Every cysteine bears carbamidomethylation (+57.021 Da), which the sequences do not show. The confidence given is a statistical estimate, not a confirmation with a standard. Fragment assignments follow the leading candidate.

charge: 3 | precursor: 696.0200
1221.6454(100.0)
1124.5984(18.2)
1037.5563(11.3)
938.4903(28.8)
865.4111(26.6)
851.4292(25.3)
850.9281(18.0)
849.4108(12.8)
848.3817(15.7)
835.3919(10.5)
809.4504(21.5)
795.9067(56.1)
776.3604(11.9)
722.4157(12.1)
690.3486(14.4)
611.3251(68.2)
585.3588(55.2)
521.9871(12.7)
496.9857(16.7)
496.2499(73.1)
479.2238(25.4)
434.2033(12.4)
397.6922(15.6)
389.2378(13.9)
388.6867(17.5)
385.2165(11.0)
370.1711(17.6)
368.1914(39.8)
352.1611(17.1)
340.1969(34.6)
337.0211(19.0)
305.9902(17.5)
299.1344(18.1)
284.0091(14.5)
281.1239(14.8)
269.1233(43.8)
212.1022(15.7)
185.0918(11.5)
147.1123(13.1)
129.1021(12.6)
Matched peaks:
147.1123	y1 +K
389.2378	y3 +LE
585.3588	y5 +PV
722.4157	y6 +H
809.4504	y7 +S
938.4903	y8 +E
1037.5563	y9 +V
1124.5984	y10 +S
1221.6454	y11 +P
611.3251	y11^2
795.9067	y15^2
269.1233	b3 +PGN
368.1914	b4 +V
496.2499	b5 +Q
865.4111	b9
849.4108	b17^2
129.1021	y1-18
850.9281	y16-18^2
851.4292	y16-17^2
479.2238	b5-17
776.3604	b8-18
848.3817	b9-17
340.1969	a4
185.0918	internal PS
212.1022	internal PN
281.1239	internal PNS-18
299.1344	internal PNS
370.1711	internal PNSA
Peptide call: PGNVQPNSAPSVESHPVLEK
Estimated confidence: very high, 99%
Alternative assignments: n/a
Modified residues: none
Share of listed intensity explained: 82%
Bond coverage: 12 of 19
From protein: YTH domain-containing family protein 1 (YTHDF1, Q9BYJ9)
Location: 351-370
Protein's organism: Homo sapiens
Neutral mass: 2085.038 Da
Order not shown by the fragments: P1-N3, P6-A9, P16-V17, L18-E19

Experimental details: The sample under study is from Homo sapiens. The spectra were recorded with HCD fragmentation.